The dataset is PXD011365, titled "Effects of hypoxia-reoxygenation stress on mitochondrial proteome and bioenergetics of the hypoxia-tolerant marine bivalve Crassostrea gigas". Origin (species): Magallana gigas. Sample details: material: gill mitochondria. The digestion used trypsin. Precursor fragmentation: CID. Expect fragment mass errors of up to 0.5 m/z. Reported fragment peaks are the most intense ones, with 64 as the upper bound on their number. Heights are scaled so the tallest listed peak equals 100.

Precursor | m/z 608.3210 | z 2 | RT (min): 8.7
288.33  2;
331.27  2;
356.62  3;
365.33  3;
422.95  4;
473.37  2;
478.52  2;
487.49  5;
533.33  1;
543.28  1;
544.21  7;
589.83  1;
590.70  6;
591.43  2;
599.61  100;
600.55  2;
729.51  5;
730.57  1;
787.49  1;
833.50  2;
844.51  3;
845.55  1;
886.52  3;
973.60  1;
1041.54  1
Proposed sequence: ELEDQQGKIR 0.99
Modifications: none | Chemical formula: C50H86N16O19 | Calculated monoisotopic mass: 1214.6255 Da | Precursor error: +1.6 ppm | Matched intensity: 79%
Marked peaks: y2 at 288.33 | y4 at 473.37 | y6 at 729.51 | y6++ at 365.33 | y7 at 844.51 | y7++ at 422.95 | y8++ at 487.49 | b9 at 1041.54 | y8-H2O++ at 478.52 | precursor-H2O++ at 599.61 | y6 13C at 730.57 | y7 13C at 845.55